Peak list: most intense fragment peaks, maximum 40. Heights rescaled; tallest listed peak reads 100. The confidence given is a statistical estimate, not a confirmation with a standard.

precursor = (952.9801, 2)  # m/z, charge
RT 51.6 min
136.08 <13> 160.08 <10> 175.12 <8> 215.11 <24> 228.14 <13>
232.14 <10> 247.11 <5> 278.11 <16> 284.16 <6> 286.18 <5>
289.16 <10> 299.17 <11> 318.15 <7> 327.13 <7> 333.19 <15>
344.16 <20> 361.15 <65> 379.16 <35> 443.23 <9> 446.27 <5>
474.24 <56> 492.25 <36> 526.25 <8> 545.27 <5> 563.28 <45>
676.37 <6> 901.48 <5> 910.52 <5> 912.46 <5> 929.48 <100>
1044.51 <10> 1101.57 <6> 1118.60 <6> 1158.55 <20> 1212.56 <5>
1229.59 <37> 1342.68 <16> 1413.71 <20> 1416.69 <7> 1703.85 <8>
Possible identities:
#1 [Carbamyl]-AYTIAIANDPSGNGAITGR, 90%
Monoisotopic mass: 1903.9388 Da
Error: +3.6 ppm
Bond coverage: 12 of 18
Measured neutral mass: 1903.946 Da
Order not fixed by the main ion series: A1-Y2, P10-A15
Fragment matches: 929.48 y10, 361.15 b3-H2O, 474.24 b4-H2O, 563.28 b5, 1229.59 y13, 492.25 b4, 379.16 b3, 215.11 y2-NH3, 1413.71 y15, 1158.55 y12, 278.11 b2, 1342.68 y14, 333.19 y3, 136.08 imm Y, 299.17 internal-IAN, 232.14 y2, 1044.51 y11, 175.12 y1, 327.13 internal-NDP, 676.37 b6, 446.27 y4, 286.18 internal-TIA, 1212.56 y13-NH3, 912.46 y10-NH3, 545.27 b5-H2O

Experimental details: Sample from Candidatus Nitrospira inopinata. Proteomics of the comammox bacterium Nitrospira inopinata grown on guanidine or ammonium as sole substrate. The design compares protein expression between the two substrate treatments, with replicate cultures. Digestion protease: trypsin. For these measurements the instrument was Q Exactive HF and fragmentation was done by HCD.